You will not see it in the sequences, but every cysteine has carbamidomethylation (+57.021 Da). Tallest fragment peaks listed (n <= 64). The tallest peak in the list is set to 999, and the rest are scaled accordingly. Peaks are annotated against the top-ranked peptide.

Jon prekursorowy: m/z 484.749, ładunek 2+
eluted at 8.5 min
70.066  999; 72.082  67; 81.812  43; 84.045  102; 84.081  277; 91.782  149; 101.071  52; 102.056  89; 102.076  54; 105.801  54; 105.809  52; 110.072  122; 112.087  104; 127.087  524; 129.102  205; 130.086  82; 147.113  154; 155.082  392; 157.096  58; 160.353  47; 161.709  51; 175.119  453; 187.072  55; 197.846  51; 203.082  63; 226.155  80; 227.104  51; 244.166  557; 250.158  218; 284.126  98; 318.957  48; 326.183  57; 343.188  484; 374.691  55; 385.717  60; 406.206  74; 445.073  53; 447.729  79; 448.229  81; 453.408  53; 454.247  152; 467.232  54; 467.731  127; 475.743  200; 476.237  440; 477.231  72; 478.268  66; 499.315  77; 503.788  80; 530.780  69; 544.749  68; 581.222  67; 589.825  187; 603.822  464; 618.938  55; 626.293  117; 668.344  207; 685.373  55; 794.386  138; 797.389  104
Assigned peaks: y(1) at 175.12, y(4) at 499.32, y(4)++ at 250.16, y(6) at 685.37, y(6)++ at 343.19, b(2) at 155.08, b(3) at 284.13, b(6) at 626.29, b(8) at 794.39, y(3)-NH3 at 326.18, y(6)-NH3 at 668.34, y(7)-NH3 at 797.39, y(8)-NH3++ at 447.73, a(2) at 127.09, parent-H2O++ at 475.74, parent-NH3++ at 476.24, internal EG at 187.07, internal PE at 227.10, immonium P at 70.07, immonium E-H2O at 84.05, immonium E at 102.06, immonium R-NH3 at 112.09, y(8)-NH3++ isotope at 448.23
Possible peptides:
* GPEGERPAR - 95%
Formula: C39H65N15O14
Theoretical neutral mass: 967.4835 Da
Cleavages seen: 5 of 8
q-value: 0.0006
Measured neutral mass: 967.483 Da

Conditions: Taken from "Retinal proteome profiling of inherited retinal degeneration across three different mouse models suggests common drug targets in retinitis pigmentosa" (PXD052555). The sample under study is from Mus musculus. Experimental condition: material: retina; genotype: Pde6b rd10 homozygous; health: retinitis pigmentosa model; time: postnatal day 38; setting: dark rearing to postnatal day 28, then cyclic light rearing for 9 days; sex: male. Proteins were cut into peptides with trypsin. Fragment spectra were generated by HCD and measured on Q Exactive.